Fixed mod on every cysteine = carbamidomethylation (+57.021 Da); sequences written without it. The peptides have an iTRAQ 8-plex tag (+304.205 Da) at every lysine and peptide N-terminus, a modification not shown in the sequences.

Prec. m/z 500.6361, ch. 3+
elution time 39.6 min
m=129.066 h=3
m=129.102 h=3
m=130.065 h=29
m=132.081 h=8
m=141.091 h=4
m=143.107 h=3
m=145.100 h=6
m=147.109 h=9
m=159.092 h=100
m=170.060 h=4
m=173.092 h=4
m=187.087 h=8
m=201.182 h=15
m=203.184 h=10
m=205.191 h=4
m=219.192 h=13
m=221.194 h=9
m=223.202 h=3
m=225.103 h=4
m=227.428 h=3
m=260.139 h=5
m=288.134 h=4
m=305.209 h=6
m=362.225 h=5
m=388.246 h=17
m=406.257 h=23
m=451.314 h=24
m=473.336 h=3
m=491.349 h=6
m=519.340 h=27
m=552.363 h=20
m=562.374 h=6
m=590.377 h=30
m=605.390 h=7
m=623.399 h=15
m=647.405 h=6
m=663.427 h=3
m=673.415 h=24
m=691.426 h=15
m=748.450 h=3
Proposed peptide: TLATWATK [99%]
Mods: only the fixed ones; Chemical formula: C55[13C]14H114N16[15N]2O18; Backbone bonds with an ion: 7 of 7; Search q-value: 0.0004; Source protein: Importin subunit beta-1 (KPNB1, A0A452ENC7); Residues: 860-867; Protein's organism: Capra hircus; Neutral mass: 1498.886 Da; Order taken from the database: none
Peak annotations:
m=129.066 h=3 unassigned
m=129.102 h=3 unassigned
m=130.065 h=29 unassigned
m=132.081 h=8 unassigned
m=141.091 h=4 unassigned
m=143.107 h=3 unassigned
m=145.100 h=6 unassigned
m=147.109 h=9 unassigned
m=159.092 h=100 Imm-W
m=170.060 h=4 unassigned
m=173.092 h=4 internal-AT
m=187.087 h=8 unassigned
m=201.182 h=15 unassigned
m=203.184 h=10 unassigned
m=205.191 h=4 unassigned
m=219.192 h=13 unassigned
m=221.194 h=9 unassigned
m=223.202 h=3 unassigned
m=225.103 h=4 unassigned
m=227.428 h=3 unassigned
m=260.139 h=5 internal-TW-28
m=288.134 h=4 internal-TW
m=305.209 h=6 intact tag
m=362.225 h=5 unassigned
m=388.246 h=17 unassigned
m=406.257 h=23 b1
m=451.314 h=24 y1
m=473.336 h=3 unassigned
m=491.349 h=6 a2
m=519.340 h=27 b2
m=552.363 h=20 y2
m=562.374 h=6 unassigned
m=590.377 h=30 b3
m=605.390 h=7 y3-18
m=623.399 h=15 y3
m=647.405 h=6 unassigned
m=663.427 h=3 a4
m=673.415 h=24 b4-18
m=691.426 h=15 b4
m=748.450 h=3 unassigned

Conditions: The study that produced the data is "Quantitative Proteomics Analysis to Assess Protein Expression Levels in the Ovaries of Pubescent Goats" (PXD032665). The sample was sourced from Capra hircus. Recorded for this sample: strain: Anhui white goat; material: ovary; itraq mix: prepubertal and pubertal ovaries. The peptides result from digestion with trypsin. The instrument was Q Exactive HF.